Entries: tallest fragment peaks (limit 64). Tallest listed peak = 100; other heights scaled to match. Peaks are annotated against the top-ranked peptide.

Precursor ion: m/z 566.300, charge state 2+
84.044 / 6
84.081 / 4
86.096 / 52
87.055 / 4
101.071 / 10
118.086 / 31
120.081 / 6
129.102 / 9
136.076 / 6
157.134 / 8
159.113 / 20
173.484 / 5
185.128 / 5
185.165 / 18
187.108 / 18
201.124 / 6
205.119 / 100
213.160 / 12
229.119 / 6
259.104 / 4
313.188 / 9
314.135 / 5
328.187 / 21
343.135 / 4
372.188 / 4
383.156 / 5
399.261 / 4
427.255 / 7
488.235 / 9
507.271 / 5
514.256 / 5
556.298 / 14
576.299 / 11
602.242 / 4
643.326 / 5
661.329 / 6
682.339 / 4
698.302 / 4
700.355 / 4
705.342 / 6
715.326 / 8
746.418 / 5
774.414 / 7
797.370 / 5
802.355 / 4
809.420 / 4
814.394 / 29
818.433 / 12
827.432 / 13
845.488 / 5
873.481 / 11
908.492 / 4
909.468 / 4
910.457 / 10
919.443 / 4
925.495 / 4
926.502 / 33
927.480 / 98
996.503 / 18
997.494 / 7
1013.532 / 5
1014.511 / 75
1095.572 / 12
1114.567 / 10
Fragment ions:
| m/z | ion |
|---|---|
| 118.086 | y1 +V |
| 205.119 | y2 +S |
| 576.299 | y6 |
| 705.342 | y7 +E |
| 919.443 | y9 +DV |
| 213.160 | b2 +VL |
| 328.187 | b3 +D |
| 427.255 | b4 +V |
| 556.298 | b5 +E |
| 643.326 | b6 +S |
| 700.355 | b7 +G |
| 814.394 | b8 +N |
| 927.480 | b9 +I |
| 1014.511 | b10 +S |
| 187.108 | y2-18 |
| 682.339 | b7-18 |
| 797.370 | b8-17 |
| 909.468 | b9-18 |
| 910.457 | b9-17 |
| 996.503 | b10-18 |
| 997.494 | b10-17 |
| 185.165 | a2 |
| 399.261 | a4 |
| 201.124 | internal IS |
| 229.119 | internal LD |
| 259.104 | internal SGN |
| 372.188 | internal SGNI |
| 84.044 | immonium E-18 |
| 86.096 | immonium L/I |
| 87.055 | immonium N |
Proposed peptides:
1. VLDVESGNISV (secure, 99%)
Chemical formula: C48H82N12O19
Share of listed intensity explained: 69%
Cleavages seen: 9 of 10
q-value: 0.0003
From protein: Acylamino-acid-releasing enzyme (APEH, P13798)
Residues: 226-236
Protein's organism: Homo sapiens
Measured neutral mass: 1130.585 Da

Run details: The sample originates from Homo sapiens. Which protease was used? None; the peptides were measured undigested. MS used: Orbitrap Fusion.